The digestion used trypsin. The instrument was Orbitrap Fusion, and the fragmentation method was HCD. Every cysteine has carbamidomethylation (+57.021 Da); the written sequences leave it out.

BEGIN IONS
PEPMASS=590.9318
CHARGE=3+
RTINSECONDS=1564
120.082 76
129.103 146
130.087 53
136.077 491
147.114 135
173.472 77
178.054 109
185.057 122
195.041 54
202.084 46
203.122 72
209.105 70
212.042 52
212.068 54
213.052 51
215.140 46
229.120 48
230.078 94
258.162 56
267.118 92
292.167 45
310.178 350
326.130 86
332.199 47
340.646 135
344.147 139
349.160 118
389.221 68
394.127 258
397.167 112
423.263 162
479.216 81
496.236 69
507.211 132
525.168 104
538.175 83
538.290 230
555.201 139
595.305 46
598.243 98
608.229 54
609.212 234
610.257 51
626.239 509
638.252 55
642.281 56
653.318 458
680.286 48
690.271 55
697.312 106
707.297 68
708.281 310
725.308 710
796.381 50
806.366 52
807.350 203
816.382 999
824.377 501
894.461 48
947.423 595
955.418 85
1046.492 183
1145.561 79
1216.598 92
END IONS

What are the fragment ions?
147.114 -> y1, 310.178 -> y2, 423.263 -> y3, 538.290 -> y4, 653.318 -> y5, 816.382 -> y6, 947.423 -> y7, 1046.492 -> y8, 1145.561 -> y9, 1216.598 -> y10, 230.078 -> b2, 555.201 -> b5, 626.239 -> b6, 725.308 -> b7, 824.377 -> b8, 955.418 -> b9, 129.103 -> y1-H2O, 130.087 -> y1-NH3, 292.167 -> y2-H2O, 212.068 -> b2-H2O, 213.052 -> b2-NH3, 538.175 -> b5-NH3, 608.229 -> b6-H2O, 609.212 -> b6-NH3, 707.297 -> b7-H2O, 708.281 -> b7-NH3, 806.366 -> b8-H2O, 807.350 -> b8-NH3, 202.084 -> a2, 598.243 -> a6, 697.312 -> a7, 796.381 -> a8, 209.105 -> internal HA, 229.120 -> internal DL, 326.130 -> internal GMH, 344.147 -> internal DDL, 394.127 -> internal YDD, 397.167 -> internal GMHA, 507.211 -> internal YDDL, 525.168 -> internal MYDD, 136.077 -> immonium Y

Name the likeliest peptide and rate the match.
DNGMHAVVMYDDLYK [confident, 99%]

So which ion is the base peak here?
For m/z 816.382, the assignment is y6: the last 6 residues (YDDLYK), charge 1+.